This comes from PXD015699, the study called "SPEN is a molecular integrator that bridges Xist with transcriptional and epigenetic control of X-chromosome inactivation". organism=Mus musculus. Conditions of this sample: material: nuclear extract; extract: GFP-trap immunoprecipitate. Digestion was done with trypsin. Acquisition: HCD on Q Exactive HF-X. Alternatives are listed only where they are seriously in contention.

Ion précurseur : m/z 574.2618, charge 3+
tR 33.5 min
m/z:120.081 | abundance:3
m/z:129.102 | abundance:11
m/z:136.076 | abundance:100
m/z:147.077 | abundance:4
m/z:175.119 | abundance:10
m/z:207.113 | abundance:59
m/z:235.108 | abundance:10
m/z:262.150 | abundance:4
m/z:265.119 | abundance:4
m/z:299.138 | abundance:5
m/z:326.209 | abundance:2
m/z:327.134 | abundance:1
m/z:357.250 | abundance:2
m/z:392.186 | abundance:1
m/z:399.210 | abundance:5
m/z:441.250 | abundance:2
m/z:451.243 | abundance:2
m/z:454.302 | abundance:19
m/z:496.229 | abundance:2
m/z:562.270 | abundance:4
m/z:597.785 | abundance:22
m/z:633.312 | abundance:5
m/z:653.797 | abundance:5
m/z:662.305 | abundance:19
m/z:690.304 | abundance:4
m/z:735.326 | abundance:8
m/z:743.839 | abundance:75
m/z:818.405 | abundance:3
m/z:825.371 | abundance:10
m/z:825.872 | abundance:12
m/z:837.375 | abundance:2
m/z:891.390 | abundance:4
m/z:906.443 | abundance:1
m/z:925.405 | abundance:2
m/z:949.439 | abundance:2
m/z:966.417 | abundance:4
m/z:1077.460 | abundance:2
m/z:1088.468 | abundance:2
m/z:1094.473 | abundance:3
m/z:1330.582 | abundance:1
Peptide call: AYYEFREEAYHSR (near certain, 99%)
Mods: none | Molecular formula: C78H105N21O24 | Theoretical neutral mass: 1719.7641 Da | Precursor mass error: -0.3 ppm | Matched intensity: 84% | Protein match: Heterogeneous nuclear ribonucleoprotein U-like protein 2 (Hnrnpul2, Q00PI9) | Position in protein: 211-223 | Measured neutral mass: 1719.764 Da | Order taken from the database: F5-R6
Identified fragments: 175.119 y1, 262.150 y2, 399.210 y3, 562.270 y4, 633.312 y5, 891.390 y7, 597.785 y9++, 662.305 y10++, 743.839 y11++, 496.229 y11+++, 825.371 y12++, 235.108 b2, 1088.468 b8, 653.797 y10-NH3++, 735.326 y11-NH3++, 207.113 a2, 299.138 internal YY-CO, 327.134 internal YY, 120.081 immonium F, 136.076 immonium Y, 825.872 y12++ iso1